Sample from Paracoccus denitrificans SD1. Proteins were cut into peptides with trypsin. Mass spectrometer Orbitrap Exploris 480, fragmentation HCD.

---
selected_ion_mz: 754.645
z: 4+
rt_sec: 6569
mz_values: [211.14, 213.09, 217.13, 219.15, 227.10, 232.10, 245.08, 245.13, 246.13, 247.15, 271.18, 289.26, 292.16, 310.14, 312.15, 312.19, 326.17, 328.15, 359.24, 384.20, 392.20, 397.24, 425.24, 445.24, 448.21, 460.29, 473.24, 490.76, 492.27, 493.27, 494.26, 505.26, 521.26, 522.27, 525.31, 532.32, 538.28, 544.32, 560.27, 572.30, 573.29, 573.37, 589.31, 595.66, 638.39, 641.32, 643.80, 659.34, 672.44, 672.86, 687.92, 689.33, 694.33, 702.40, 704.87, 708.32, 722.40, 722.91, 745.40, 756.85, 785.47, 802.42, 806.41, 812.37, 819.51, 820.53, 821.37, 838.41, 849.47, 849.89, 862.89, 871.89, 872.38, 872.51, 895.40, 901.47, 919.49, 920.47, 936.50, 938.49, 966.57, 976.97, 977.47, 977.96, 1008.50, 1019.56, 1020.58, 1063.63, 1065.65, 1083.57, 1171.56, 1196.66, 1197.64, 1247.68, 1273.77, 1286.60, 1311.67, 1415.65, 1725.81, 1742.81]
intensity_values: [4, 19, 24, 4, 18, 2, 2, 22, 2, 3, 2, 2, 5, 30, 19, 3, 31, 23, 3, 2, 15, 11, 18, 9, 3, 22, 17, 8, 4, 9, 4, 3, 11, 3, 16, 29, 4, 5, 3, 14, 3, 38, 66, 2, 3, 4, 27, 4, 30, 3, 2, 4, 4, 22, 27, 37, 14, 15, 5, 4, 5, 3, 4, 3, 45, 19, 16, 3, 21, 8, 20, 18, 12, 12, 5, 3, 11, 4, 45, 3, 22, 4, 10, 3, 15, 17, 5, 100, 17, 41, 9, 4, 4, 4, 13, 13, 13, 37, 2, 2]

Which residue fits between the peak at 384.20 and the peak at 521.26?
The gap equals 137.06 and corresponds to histidine (H), which has a residue mass of 137.06.

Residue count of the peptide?
It contains 26 residues.

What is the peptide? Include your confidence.
FVHHPYGGLYDEPETPIPFFVLTAIR
Probability correct: 90%

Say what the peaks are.
y9 1063.63
y7 819.51
y5 573.37
b12 1415.65
b12^2+ 708.32
y6 672.44
internal PET-18 310.14
y9^2+ 532.32
b11^2+ 643.80
internal PF-28 217.13
internal PET 328.15
internal PF 245.13
y4 460.29
y8 966.57
b15-18^2+ 862.89
internal EP 227.10
b15^2+ 871.89
b14^2+ 821.37
internal PFF 392.20
b9 1008.50
y11 1273.77
b11 1286.60
b4 521.26
b10 1171.56
a4 493.27
internal PI 211.14
b17^2+ 976.97
b13^2+ 756.85
a2 219.15
b14-18^2+ 812.37
b7 838.41
b8^2+ 448.21
y3 359.24
b2 247.15
y2-17 271.18
y12^2+ 687.92
b15 1742.81
b3 384.20
internal DE 245.08

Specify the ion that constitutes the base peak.
It is y9 at m/z 1063.63: the last 9 residues (PFFVLTAIR), charge 1+.

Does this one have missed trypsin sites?
No, none.

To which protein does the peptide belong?
Methyltransferase type 11 (Pden_2984, A1B6C3), residues 196 to 221.